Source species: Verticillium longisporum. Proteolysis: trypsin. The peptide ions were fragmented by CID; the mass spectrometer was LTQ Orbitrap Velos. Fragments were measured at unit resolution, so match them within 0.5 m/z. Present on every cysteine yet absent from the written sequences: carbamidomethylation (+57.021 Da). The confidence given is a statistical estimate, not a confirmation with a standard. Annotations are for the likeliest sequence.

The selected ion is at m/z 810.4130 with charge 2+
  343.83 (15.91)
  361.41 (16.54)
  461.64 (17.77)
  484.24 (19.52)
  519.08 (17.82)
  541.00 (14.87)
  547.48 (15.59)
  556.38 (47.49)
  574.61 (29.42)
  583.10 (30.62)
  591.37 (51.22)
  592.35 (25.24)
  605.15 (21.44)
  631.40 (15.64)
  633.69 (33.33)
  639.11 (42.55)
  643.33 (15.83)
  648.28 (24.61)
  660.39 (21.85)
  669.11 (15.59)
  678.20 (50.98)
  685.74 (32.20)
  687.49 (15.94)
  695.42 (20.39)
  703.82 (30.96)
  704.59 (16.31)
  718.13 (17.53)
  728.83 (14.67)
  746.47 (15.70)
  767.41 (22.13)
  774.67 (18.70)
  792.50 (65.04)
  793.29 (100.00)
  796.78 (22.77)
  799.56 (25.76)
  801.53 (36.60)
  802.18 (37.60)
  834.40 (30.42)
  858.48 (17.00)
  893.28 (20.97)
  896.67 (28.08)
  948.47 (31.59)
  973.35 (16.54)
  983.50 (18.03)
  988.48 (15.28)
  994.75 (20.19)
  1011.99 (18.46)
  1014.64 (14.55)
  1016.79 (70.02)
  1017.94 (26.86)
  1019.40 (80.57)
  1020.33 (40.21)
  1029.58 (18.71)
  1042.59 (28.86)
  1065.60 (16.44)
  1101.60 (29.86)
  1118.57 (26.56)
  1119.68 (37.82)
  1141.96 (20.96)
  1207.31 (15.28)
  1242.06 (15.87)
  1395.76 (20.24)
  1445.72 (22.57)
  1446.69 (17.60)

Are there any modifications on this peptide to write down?
No reportable modification.

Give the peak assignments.
y4 at 591.37, y5 +G at 648.28, y6 +W at 834.40, y7 +N at 948.47, y8 +A at 1019.40, y9 +V at 1118.57, y12++ +SSL at 703.82, b10 at 1029.58, b13 +ETW at 1445.72, y5-NH3 at 631.40, b5-H2O at 484.24, prec-H2O++ at 801.53, y4 iso1 at 592.35, y8 iso1 at 1020.33, b13 iso1 at 1446.69

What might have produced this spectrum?
TLSSLVANWGETWR (confidence 99%)